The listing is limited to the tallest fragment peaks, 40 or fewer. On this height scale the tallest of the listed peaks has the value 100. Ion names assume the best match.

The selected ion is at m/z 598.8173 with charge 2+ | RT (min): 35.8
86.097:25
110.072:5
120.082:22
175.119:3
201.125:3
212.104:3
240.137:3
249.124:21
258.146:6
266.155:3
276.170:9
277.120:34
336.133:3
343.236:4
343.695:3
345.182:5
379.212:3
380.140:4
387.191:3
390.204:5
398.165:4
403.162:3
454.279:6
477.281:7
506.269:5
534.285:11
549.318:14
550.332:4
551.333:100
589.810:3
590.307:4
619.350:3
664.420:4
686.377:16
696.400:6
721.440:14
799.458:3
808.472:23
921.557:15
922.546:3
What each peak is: 175.119 is y1+, 379.212 is y3+, 549.318 is y5+, 686.377 is y6+, 343.695 is y6++, 799.458 is y7+, 534.285 is y10++, 398.165 is b4+, 589.810 is prec-H2O++, 590.307 is prec-NH3++, 86.097 is L/I immonium, 110.072 is H immonium, 120.082 is F immonium
Peptide: [Formyl]-TGPNLHGLFGR
Posterior probability: 90%
Modifications: formylation on the N-terminus; Elemental formula: C53H81N17O15; Theoretical neutral mass: 1195.6098 Da; Error: +8.6 ppm; Explained intensity: 28%; Backbone bonds with an ion: 6 of 10; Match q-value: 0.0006; Order not fixed by the main ion series: G2-N4, G7-L8, F9-G10

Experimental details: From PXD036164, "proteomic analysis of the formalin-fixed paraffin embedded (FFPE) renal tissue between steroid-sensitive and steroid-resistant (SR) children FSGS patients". The specimen is from Homo sapiens. Sample conditions: material: kidney biopsy, formalin-fixed paraffin-embedded; clinical group: focal segmental glomerulosclerosis (children). Protease for the digest: trypsin. Recorded with HCD fragmentation (instrument: Q Exactive HF).